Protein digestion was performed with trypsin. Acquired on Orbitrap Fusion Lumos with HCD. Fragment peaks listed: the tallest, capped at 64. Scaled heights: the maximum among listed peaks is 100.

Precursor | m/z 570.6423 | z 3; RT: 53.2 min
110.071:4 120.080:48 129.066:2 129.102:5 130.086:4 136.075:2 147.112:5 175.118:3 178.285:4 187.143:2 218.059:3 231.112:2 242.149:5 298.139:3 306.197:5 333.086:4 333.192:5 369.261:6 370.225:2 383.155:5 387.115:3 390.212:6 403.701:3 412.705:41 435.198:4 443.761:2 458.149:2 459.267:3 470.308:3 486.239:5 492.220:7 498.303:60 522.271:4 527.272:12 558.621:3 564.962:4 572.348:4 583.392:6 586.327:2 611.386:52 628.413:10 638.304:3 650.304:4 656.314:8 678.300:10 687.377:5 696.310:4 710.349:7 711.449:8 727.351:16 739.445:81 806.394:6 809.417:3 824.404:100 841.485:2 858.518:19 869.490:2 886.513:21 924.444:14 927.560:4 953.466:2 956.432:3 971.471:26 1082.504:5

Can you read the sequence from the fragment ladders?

The 3+ precursor ion, m/z 570.6423, has neutral mass 1708.905 Da.

y fragments, read from the C-terminus, starting with one water and one proton (19.018):
y1 147.112: +128.094 = K
y2 333.192: +186.080 = W
y3 390.212: +57.020 = G
y4 527.272: +137.060 = H
y5 656.314: +129.042 = E
y6 727.351: +71.037 = A
y7 824.404: +97.053 = P
y8 971.471: +147.067 = F
Intact peptide (MH+) less the final y ion: 738.44 = unidentified residues

b series, read from the N-terminus, starting from a proton (1.007):
b(n) 369.261: +368.254 = unidentified residues
b(n) 498.303: +129.042 = E
b(n) 611.386: +113.083 = L/I
b(n) 739.445: +128.059 = Q
b(n) 886.513: +147.068 = F

These steps get as far as <368.254>ELQFPAEHGWK, leaving the gaps open. Leu and Ile weigh the same, so both are written L.

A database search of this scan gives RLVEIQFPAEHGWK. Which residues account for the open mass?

RLV accounts for the 368.254 gap (calc. 368.254).
The peptide's calculated mass is 1708.905 Da.

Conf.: 99%
Marked peaks:
m/z 147.112: y1
m/z 333.192: y2
m/z 390.212: y3
m/z 527.272: y4
m/z 656.314: y5
m/z 727.351: y6
m/z 824.404: y7
m/z 412.705: y7^2+
m/z 971.471: y8
m/z 486.239: y8^2+
m/z 369.261: b3
m/z 498.303: b4
m/z 611.386: b5
m/z 306.197: b5^2+
m/z 739.445: b6
m/z 370.225: b6^2+
m/z 886.513: b7
m/z 443.761: b7^2+
m/z 129.102: y1-H2O
m/z 130.086: y1-NH3
m/z 638.304: y5-H2O
m/z 806.394: y7-H2O
m/z 403.701: y7-H2O^2+
m/z 953.466: y8-H2O
m/z 1082.504: y9-NH3
m/z 869.490: b7-NH3
m/z 470.308: a4
m/z 583.392: a5
m/z 711.449: a6
m/z 858.518: a7
m/z 564.962: p-NH3^3+
m/z 242.149: int. IQ
m/z 298.139: int. PAE
m/z 435.198: int. PAEH
m/z 492.220: int. PAEHG
m/z 678.300: int. PAEHGW
m/z 110.071: Imm-H
m/z 120.080: Imm-F